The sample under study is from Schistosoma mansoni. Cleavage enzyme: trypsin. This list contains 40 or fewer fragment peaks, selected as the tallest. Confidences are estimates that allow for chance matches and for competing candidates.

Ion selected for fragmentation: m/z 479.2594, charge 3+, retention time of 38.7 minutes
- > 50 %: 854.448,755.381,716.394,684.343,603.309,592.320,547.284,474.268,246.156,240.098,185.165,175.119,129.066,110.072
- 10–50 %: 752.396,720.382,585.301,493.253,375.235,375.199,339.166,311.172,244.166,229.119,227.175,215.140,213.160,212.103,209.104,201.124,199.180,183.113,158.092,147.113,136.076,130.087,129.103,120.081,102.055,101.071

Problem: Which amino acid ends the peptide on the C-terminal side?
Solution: That is arginine (R).

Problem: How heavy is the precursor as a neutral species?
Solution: 1434.756 Da, where the mass equals 3 times (m/z − 1.00728).

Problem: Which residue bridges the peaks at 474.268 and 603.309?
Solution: A difference of 129.041 is observed; it matches glutamate (E), residue mass 129.043.

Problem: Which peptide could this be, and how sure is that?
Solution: GALHNVQLEVEAR
Posterior probability: 99%
Other contenders: nothing close

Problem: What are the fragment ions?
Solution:
| m/z | ion |
|---|---|
| 175.119 | y1 |
| 246.156 | y2 |
| 375.199 | y3 |
| 474.268 | y4 |
| 603.309 | y5 |
| 716.394 | y6 |
| 129.066 | b2 |
| 493.253 | b5 |
| 592.320 | b6 |
| 720.382 | b7 |
| 158.092 | y1-NH3 |
| 585.301 | y5-H2O |
| 101.071 | a2 |
| 201.124 | internal EV-CO |
| 229.119 | internal EV |
| 102.055 | immonium E |
| 110.072 | immonium H |

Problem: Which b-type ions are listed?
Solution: b2, b5, b6 and b7.